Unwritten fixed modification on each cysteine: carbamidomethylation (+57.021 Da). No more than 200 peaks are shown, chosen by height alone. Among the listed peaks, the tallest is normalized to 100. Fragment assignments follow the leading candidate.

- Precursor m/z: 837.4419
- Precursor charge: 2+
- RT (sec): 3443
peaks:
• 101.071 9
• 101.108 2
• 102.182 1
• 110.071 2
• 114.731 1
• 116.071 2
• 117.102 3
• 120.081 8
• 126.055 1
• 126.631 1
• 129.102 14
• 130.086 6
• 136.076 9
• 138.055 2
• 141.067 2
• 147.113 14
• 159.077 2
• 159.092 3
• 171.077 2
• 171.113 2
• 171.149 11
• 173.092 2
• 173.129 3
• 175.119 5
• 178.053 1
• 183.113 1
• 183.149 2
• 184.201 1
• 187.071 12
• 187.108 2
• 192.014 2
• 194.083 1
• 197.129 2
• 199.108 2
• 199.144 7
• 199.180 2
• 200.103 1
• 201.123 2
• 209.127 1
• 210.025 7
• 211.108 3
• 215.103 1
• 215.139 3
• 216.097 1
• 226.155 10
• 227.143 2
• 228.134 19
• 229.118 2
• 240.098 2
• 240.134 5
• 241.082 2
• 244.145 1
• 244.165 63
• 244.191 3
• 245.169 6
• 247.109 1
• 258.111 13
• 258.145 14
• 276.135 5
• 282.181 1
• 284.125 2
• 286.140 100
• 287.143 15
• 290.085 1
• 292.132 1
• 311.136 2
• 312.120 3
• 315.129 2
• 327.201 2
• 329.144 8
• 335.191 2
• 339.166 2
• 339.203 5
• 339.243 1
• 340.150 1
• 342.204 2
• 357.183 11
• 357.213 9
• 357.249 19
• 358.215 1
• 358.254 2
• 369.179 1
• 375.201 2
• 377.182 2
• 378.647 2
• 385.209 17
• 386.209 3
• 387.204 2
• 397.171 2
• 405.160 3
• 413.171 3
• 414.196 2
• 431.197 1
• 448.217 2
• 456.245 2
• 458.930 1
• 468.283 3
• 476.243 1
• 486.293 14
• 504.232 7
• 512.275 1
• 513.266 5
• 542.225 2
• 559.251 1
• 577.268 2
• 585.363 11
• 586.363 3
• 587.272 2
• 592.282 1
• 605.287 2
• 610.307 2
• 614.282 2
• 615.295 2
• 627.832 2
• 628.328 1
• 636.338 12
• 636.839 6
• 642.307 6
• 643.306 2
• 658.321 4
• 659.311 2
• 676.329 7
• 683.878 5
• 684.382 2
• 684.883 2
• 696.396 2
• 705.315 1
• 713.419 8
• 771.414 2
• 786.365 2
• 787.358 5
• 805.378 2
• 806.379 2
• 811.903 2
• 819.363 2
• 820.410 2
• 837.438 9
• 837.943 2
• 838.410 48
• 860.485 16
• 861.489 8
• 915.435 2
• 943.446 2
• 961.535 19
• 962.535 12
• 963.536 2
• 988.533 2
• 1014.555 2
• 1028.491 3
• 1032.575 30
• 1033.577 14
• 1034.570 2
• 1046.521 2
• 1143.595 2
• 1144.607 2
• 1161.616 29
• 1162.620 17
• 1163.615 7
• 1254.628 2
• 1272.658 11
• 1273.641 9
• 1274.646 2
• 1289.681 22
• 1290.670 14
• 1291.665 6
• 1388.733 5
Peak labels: 101.071 immonium Q, 101.108 immonium K, 120.081 immonium F, 129.102 y(1)-H2O, 130.086 y(1)-NH3, 147.113 y(1), 159.077 a(2), 171.149 internal-VV-CO, 173.092 internal-AT, 187.071 b(2), 187.108 internal-DV-CO, 199.144 internal-VV, 201.123 internal-VE-CO, 211.108 internal-VE-H2O, 215.103 internal-DV, 226.155 y(2)-H2O, 228.134 internal-VQ, 229.118 internal-VE, 244.165 y(2), 245.169 y(2) isotope, 258.145 a(3), 276.135 internal-FQ, 286.140 b(3), 287.143 b(3) isotope, 311.136 internal-QEA-H2O, 327.201 internal-VVQ, 329.144 internal-QEA, 342.204 internal-VEL, 357.213 a(4), 357.249 y(3), 358.215 a(4) isotope, 358.254 y(3) isotope, 375.201 internal-FQV, 377.182 internal-TFQ, 385.209 b(4), 386.209 b(4) isotope, 448.217 internal-ATFQ, 456.245 internal-VVQE, 468.283 y(4)-H2O, 486.293 y(4), 513.266 b(5), 585.363 y(5), 586.363 y(5) isotope, 636.338 y(11)-H2O++, 636.839 y(11)-H2O++ isotope, 642.307 b(6), 643.306 b(6) isotope, 696.396 y(6)-NH3, 713.419 y(6), 837.438 parent++, 837.943 parent++ isotope, 860.485 y(7), 861.489 y(7) isotope, 943.446 b(9)-H2O, 961.535 y(8), 962.535 y(8) isotope, 963.536 y(8) 2nd isotope, 1014.555 y(9)-H2O, 1032.575 y(9), 1033.577 y(9) isotope, 1143.595 y(10)-H2O, 1144.607 y(10)-H2O isotope, 1161.616 y(10), 1162.620 y(10) isotope, 1163.615 y(10) 2nd isotope, 1272.658 y(11)-NH3, 1289.681 y(11), 1388.733 y(12)
Assignment: ADVVQEATFQVELPK (confident, 99%)
PTMs: none; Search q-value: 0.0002; Protein: Inter-alpha-trypsin inhibitor heavy chain 4 (ITIH4, A0ABI7XZM6); Residues: 116-130; Protein's organism: Felis catus; Residues the ladder does not order: A1-D2

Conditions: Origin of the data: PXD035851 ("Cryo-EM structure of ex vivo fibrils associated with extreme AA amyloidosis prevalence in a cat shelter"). The biological material was derived from Felis catus. Proteins were digested with trypsin. Fragmentation was carried out by HCD, with Q Exactive as the instrument.